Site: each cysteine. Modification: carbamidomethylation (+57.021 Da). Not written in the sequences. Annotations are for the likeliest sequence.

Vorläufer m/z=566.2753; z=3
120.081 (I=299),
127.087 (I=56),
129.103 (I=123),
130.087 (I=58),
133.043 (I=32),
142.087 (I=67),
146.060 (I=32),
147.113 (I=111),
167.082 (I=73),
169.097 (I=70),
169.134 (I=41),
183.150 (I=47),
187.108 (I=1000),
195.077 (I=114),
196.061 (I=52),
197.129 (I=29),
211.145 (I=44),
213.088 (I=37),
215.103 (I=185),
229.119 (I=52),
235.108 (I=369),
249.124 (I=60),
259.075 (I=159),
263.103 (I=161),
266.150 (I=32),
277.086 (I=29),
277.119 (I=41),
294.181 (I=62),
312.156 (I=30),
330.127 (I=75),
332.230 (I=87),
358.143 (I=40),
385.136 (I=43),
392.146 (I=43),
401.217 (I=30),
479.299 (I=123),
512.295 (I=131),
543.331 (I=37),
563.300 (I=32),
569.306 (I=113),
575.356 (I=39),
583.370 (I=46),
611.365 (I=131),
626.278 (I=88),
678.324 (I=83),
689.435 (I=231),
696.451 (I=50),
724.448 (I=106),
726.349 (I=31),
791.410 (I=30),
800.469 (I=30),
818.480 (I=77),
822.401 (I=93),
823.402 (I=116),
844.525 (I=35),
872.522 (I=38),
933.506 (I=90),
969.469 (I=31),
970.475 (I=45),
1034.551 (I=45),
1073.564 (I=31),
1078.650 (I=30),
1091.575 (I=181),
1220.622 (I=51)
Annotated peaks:
| m/z | ion |
|---|---|
| 120.081 | imm F |
| 129.103 | y1-18 |
| 130.087 | y1-17 |
| 147.113 | y1 |
| 183.150 | internal-PI-28 |
| 187.108 | a2 |
| 211.145 | internal-PI |
| 215.103 | b2 |
| 235.108 | internal-DF-28 |
| 249.124 | internal-FE-28 |
| 263.103 | internal-DF |
| 277.119 | internal-FE |
| 330.127 | b3 |
| 332.230 | y3 |
| 392.146 | internal-DFE |
| 479.299 | y4 |
| 543.331 | internal-PIFGK |
| 575.356 | y5-17 |
| 689.435 | y6 |
| 800.469 | y7-18 |
| 818.480 | y7 |
| 933.506 | y8 |
| 1034.551 | y9 |
| 1073.564 | y10-18 |
| 1091.575 | y10 |
| 1220.622 | y11 |
Candidate: DVDFEGTDEPIFGKK
Chance of being right: 99%
PTMs: none
Formula: C76H113N17O27
Calculated monoisotopic mass: 1695.7992 Da
Precursor error: +2.9 ppm
Protein match: Exosome RNA helicase MTR4 (MTREX, P42285)
Protein's organism: Homo sapiens
Order not fixed by the main ion series: D1-V2, P10-I11, G13-K14
Another precursor seems to contribute: RLNQVIFPVSYNDK, 3+, precursor 564.97. Ions: b4 512.295, b5 611.365, y5 626.278, b6 724.448, y7 822.401, y8 969.469

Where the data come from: The sample under study is from Homo sapiens. Proteins were digested with trypsin. The method of fragmentation was HCD.